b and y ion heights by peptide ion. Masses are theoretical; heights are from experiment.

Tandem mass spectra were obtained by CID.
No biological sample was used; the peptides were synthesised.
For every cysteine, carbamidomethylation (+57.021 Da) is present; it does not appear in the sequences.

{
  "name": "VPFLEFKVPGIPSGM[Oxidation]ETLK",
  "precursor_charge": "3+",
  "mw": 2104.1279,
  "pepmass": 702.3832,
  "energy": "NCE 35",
  "productMz": [197.128, 260.197, 319.165, 344.197, 347.676, 361.245, 391.192, 431.247, 439.718, 457.281, 480.781, 490.287, 496.260, 529.308, 557.818, 573.297, 586.324, 614.360, 622.831, 637.323, 662.887, 686.879, 694.344, 733.392, 760.413, 781.376, 808.431, 824.934, 861.487, 872.953, 878.429, 881.476, 923.476, 955.011, 960.555, 991.513, 1003.537, 1048.534, 1057.608, 1114.630, 1145.587, 1227.714, 1244.656, 1372.750, 1519.819],
  "y": [0.01, 0.01, 0.01, 0.02, 0.01, 0.01, 0.01, 0.04, 0.62, 0.03, 0.02, 0.01, 0.02, 0.01, 0.03, 0.15, 0.07, 0.63, 0.02, 0.02, 0.04, 0.02, 0.07, 0.05, 0.09, 0.13, 0.01, 0.12, 0.07, 0.01, 1.00, 0.07, 0.03, 0.23, 0.16, 0.01, 0.04, 0.02, 0.01, 0.02, 0.09, 0.30, 0.01, 0.01, 0.01],
  "ion": ["b2", "y2", "y5^2+", "b3", "y6^2+", "y3", "y7^2+", "b7^2+", "y8^2+", "b4", "b8^2+", "y4", "y9^2+", "b9^2+", "b10^2+", "y11^2+", "b5", "b11^2+", "y12^2+", "y5", "b12^2+", "y13^2+", "y6", "b6", "y14^2+", "y7", "b15^2+", "y15^2+", "b7", "b16^2+", "y8", "y16^2+", "b17^2+", "y17^2+", "b8", "y9", "y18^2+", "y10", "b9", "b10", "y11", "b11", "y12", "y13", "y14"]
}

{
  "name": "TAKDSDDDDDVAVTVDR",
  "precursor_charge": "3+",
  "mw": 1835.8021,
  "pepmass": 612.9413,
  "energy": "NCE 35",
  "productMz": [173.092, 175.119, 195.111, 290.146, 295.169, 301.187, 330.687, 367.154, 380.222, 389.214, 416.214, 482.181, 490.262, 495.249, 503.246, 539.694, 552.762, 589.228, 589.330, 618.273, 624.747, 660.367, 667.789, 674.281, 711.305, 724.805, 733.300, 759.436, 774.339, 831.852, 832.866, 848.327, 868.384, 874.463, 963.354, 989.490, 1078.381, 1104.517, 1177.449, 1219.544, 1248.486, 1334.571, 1347.555, 1448.602],
  "y": [0.01, 0.01, 0.01, 0.04, 0.02, 0.02, 0.02, 0.01, 0.03, 0.19, 0.01, 0.03, 0.50, 0.01, 0.01, 0.10, 0.01, 1.00, 1.00, 0.01, 0.12, 0.64, 0.01, 0.42, 0.01, 0.21, 0.02, 0.03, 0.04, 0.04, 0.02, 0.02, 0.01, 0.01, 0.01, 0.01, 0.08, 0.01, 0.03, 0.01, 0.03, 0.01, 0.01, 0.01],
  "ion": ["b2", "y1", "y3^2+", "y2", "y5^2+", "b3", "y6^2+", "b7^2+", "y7^2+", "y3", "b4", "b9^2+", "y4", "y9^2+", "b5", "b10^2+", "y10^2+", "b11^2+", "y5", "b6", "b12^2+", "y6", "y12^2+", "b13^2+", "y13^2+", "b14^2+", "b7", "y7", "b15^2+", "b16^2+", "y15^2+", "b8", "y16^2+", "y8", "b9", "y9", "b10", "y10", "b11", "y11", "b12", "y12", "b13", "b14"]
}

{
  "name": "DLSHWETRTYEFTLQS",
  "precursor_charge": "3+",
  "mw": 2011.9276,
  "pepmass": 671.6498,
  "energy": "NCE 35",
  "productMz": [227.108, 229.118, 234.108, 316.150, 320.148, 347.193, 384.669, 435.193, 448.240, 453.209, 513.244, 563.767, 595.309, 623.309, 639.289, 645.299, 687.830, 709.820, 724.351, 768.331, 783.355, 833.878, 849.400, 869.379, 887.415, 890.420, 892.916, 949.458, 954.450, 988.462, 1025.480, 1126.528, 1144.563, 1289.591, 1374.654, 1418.634, 1666.750],
  "y": [0.01, 0.01, 0.06, 0.01, 0.01, 0.02, 0.01, 0.01, 0.01, 0.01, 0.02, 0.02, 0.06, 0.02, 0.02, 0.08, 0.01, 0.13, 0.01, 0.04, 0.28, 1.00, 0.02, 0.01, 0.01, 0.62, 0.12, 0.01, 0.56, 0.01, 0.01, 0.01, 0.01, 0.01, 0.01, 0.01, 0.01],
  "ion": ["b4^2+", "b2", "y2", "b3", "b5^2+", "y3", "b6^2+", "b7^2+", "y4", "b4", "b8^2+", "b9^2+", "y5", "y10^2+", "b5", "b10^2+", "y11^2+", "b11^2+", "y6", "b6", "b12^2+", "b13^2+", "y13^2+", "b7", "y7", "b14^2+", "y14^2+", "y15^2+", "b15^2+", "y8", "b8", "b9", "y9", "b10", "y11", "b11", "b13"]
}

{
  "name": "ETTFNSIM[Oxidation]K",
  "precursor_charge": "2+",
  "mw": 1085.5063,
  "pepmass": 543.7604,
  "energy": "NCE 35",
  "productMz": [231.098, 294.148, 332.145, 378.191, 407.232, 428.715, 479.214, 479.239, 494.264, 593.257, 608.307, 680.289, 755.376, 793.373, 856.423, 940.408, 957.471],
  "y": [0.05, 0.26, 0.02, 0.07, 0.12, 0.41, 0.05, 0.05, 1.00, 0.03, 0.91, 0.01, 0.28, 0.01, 0.28, 0.06, 0.10],
  "ion": ["b2", "y2", "b3", "y6^2+", "y3", "y7^2+", "b4", "y8^2+", "y4", "b5", "y5", "b6", "y6", "b7", "y7", "b8", "y8"]
}

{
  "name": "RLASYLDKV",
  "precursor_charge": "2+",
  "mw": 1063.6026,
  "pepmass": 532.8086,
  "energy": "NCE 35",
  "productMz": [246.181, 270.192, 296.166, 319.181, 341.230, 352.708, 361.208, 362.697, 398.216, 410.222, 428.262, 454.758, 474.269, 474.292, 591.325, 637.356, 704.409, 724.388, 795.425, 819.436, 908.509, 947.531],
  "y": [0.17, 0.01, 0.01, 0.01, 0.04, 0.01, 0.07, 0.01, 0.01, 0.01, 0.05, 0.01, 0.11, 0.11, 0.22, 0.01, 0.71, 0.01, 0.01, 1.00, 0.01, 0.09],
  "ion": ["y2", "b2", "b5^2+", "y5^2+", "b3", "b6^2+", "y3", "y6^2+", "y7^2+", "b7^2+", "b4", "y8^2+", "b8^2+", "y4", "b5", "y5", "b6", "y6", "y7", "b7", "y8", "b8"]
}

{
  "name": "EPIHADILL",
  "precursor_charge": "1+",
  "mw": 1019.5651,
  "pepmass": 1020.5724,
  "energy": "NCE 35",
  "productMz": [473.297, 477.246, 544.334, 548.283, 663.310, 681.393, 776.394, 794.477, 889.478, 891.530],
  "y": [0.01, 0.04, 0.01, 0.07, 0.12, 0.35, 0.79, 0.06, 1.00, 0.12],
  "ion": ["y4", "b4", "y5", "b5", "b6", "y6", "b7", "y7", "b8", "y8"]
}

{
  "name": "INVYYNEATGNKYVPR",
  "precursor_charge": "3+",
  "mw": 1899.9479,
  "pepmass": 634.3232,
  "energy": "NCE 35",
  "productMz": [186.124, 228.134, 267.655, 272.172, 327.203, 371.240, 388.724, 417.235, 467.759, 490.266, 503.277, 534.303, 567.799, 624.820, 653.329, 662.398, 684.333, 706.352, 765.865, 767.372, 776.441, 787.884, 833.463, 837.418, 894.439, 934.510, 967.452, 1005.548, 1068.500, 1125.521, 1134.590, 1239.564, 1248.633, 1367.659],
  "y": [0.01, 0.13, 0.01, 0.01, 0.13, 0.01, 0.01, 0.02, 0.02, 0.04, 0.03, 0.02, 0.02, 0.03, 0.02, 0.01, 0.01, 0.56, 0.01, 0.01, 0.01, 0.99, 0.01, 1.00, 0.38, 0.01, 0.01, 0.01, 0.01, 0.01, 0.01, 0.01, 0.01, 0.01],
  "ion": ["y3^2+", "b2", "y4^2+", "y2", "b3", "y3", "y6^2+", "y7^2+", "y8^2+", "b4", "y9^2+", "y4", "y10^2+", "y11^2+", "b5", "y5", "b12^2+", "y12^2+", "b13^2+", "b6", "y6", "y13^2+", "y7", "y14^2+", "y15^2+", "y8", "b8", "y9", "b9", "b10", "y10", "b11", "y11", "b12"]
}

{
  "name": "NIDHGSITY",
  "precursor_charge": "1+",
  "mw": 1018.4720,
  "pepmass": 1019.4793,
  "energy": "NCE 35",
  "productMz": [283.129, 343.161, 396.213, 480.220, 483.245, 537.242, 540.266, 624.274, 677.325, 737.358, 792.352, 838.405, 905.436],
  "y": [0.01, 0.01, 0.01, 0.24, 0.01, 0.25, 0.02, 0.48, 0.50, 1.00, 0.34, 0.38, 0.07],
  "ion": ["y2", "b3", "y3", "b4", "y4", "b5", "y5", "b6", "y6", "b7", "y7", "b8", "y8"]
}